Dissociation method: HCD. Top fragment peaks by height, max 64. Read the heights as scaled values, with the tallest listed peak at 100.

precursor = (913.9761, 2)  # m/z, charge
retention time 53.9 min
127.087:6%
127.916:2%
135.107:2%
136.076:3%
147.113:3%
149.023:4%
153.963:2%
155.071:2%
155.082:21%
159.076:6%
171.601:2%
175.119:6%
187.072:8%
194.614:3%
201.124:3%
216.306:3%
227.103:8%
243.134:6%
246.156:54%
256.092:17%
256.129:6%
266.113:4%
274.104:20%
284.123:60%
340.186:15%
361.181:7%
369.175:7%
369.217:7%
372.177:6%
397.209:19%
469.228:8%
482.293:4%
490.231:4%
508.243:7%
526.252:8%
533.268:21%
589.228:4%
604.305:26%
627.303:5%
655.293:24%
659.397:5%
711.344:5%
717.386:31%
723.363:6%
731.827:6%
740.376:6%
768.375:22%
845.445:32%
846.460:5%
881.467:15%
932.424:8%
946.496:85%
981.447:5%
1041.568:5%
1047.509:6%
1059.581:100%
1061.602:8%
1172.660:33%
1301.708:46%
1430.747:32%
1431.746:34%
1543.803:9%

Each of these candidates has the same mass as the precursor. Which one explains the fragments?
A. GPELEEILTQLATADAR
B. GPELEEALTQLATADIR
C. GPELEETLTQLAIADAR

A, namely GPELEEILTQLATADAR. Matching b and y ions: 19 for A, 10 for B and 12 for C.

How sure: 0.99
Peak identities: 1059.581 = y10, 946.496 = y9, 284.123 = b3, 246.156 = y2, 1301.708 = y12, 1431.746 = y13 13C, 1172.660 = y11, 845.445 = y8, 1430.747 = y13, 717.386 = y7, 604.305 = y6, 655.293 = b6, 768.375 = b7, 533.268 = y5, 155.082 = b2, 397.209 = b4, 881.467 = b8, 340.186 = internal-PEL, 469.228 = internal-PELE, 526.252 = b5, 187.072 = internal-AD, 227.103 = internal-PE, 361.181 = y3, 508.243 = b5-H2O, 372.177 = internal-ELE, 159.076 = internal-AD-CO, 175.119 = y1, 243.134 = internal-EL, 256.129 = a3, 127.087 = a2, 1041.568 = y10-H2O, 266.113 = b3-H2O